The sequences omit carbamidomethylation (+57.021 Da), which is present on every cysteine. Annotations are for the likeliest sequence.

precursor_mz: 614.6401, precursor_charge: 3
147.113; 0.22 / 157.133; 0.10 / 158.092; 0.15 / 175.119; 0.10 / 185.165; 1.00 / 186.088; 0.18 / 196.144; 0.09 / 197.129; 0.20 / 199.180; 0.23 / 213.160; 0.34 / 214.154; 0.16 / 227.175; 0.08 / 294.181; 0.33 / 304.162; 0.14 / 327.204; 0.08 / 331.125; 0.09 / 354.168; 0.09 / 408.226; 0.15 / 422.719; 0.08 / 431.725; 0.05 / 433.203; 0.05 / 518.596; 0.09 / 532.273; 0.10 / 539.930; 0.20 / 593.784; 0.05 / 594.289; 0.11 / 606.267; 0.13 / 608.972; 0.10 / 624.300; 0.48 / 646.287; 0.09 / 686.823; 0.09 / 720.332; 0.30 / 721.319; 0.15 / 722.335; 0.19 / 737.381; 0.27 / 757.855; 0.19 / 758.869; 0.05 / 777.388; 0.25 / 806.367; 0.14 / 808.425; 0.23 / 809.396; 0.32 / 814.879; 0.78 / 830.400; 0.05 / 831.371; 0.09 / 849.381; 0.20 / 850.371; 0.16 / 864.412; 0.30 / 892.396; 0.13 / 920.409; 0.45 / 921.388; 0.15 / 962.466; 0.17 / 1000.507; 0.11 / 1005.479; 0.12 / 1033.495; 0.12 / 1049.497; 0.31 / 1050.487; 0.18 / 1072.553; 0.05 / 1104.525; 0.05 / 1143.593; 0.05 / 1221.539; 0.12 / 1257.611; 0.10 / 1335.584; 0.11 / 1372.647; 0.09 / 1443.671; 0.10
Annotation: 175.12 [y1 +R], 304.16 [y2 +E], 433.20 [y3 +E], 532.27 [y4 +V], 720.33 [y6 +GM], 849.38 [y7 +E], 962.47 [y8 +L], 1049.50 [y9 +S], 593.78 [y10 2+ +H], 158.09 [y1-NH3], 646.29 [y5-NH3], 831.37 [y7-H2O], 354.17 [b3-NH3], 431.73 [b8-H2O 2+], 214.15 [a2], 608.97 [precursor-NH3 3+]
Shortlist: {"QLEALTHSLEGMVEER": 0.99}
Precursor error: -0.2 ppm; Backbone bonds with an ion: 9 of 15; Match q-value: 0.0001; Source protein: histidine kinase (B9G79_15325, A0A1Z3NBI7); Organism: Bdellovibrio bacteriovorus; Observed mass: 1840.898 Da; Stretches of unproven order: Q1-T6, G11-M12

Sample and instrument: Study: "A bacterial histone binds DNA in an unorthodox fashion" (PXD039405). Sample conditions: organism: Bdellovibrio bacteriovorus; material: cells; extract: whole cell extract; method: Q Exactive, HCD, 120 min gradient. The protease used was trypsin. Note that fragmentation was by HCD.